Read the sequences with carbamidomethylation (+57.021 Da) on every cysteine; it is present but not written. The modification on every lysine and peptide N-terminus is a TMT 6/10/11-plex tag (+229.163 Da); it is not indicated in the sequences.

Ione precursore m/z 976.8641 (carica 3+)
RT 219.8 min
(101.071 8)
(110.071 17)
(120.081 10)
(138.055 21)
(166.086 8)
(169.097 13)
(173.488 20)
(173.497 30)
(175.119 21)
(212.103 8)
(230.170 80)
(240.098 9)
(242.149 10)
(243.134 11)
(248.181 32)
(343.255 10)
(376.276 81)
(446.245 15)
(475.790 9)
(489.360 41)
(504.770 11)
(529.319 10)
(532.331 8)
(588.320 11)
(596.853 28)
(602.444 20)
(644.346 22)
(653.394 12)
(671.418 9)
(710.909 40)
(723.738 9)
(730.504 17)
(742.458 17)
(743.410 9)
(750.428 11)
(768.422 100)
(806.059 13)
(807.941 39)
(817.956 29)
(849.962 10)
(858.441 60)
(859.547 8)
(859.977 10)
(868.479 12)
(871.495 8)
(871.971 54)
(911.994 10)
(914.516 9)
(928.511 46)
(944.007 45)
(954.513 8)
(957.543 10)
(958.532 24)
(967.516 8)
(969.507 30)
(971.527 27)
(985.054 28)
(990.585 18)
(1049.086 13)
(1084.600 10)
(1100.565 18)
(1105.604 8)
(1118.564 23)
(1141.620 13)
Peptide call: EQTPGKGTLEDQIIQANPALEAF
Match confidence: probable
PTMs: only the fixed ones
Explained intensity: 24%
Bonds covered: 10 of 22
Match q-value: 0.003
Precursor neutral mass: 2927.570 Da
Specificity: one end was not made by the enzyme
Residues whose order the peaks leave open: E1-T3, P4-E10, P18-A22
Matched peaks: 101.071 [imm Q] | 120.081 [imm F] | 166.086 [y1] | 230.170 [intact tag] | 588.320 [b3] | 750.428 [b10++] | 807.941 [b11++] | 871.971 [b12++] | 928.511 [b13++] | 985.054 [b14++] | 1049.086 [b15++] | 1084.600 [b16++] | 1141.620 [b17++]

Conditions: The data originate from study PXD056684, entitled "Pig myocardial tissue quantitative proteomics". The material is from Sus scrofa domesticus. Sample conditions: strain: Large White; material: myocardial tissue. Digestion enzyme: trypsin. The measurements used Orbitrap Fusion as the mass spectrometer and HCD for fragmentation.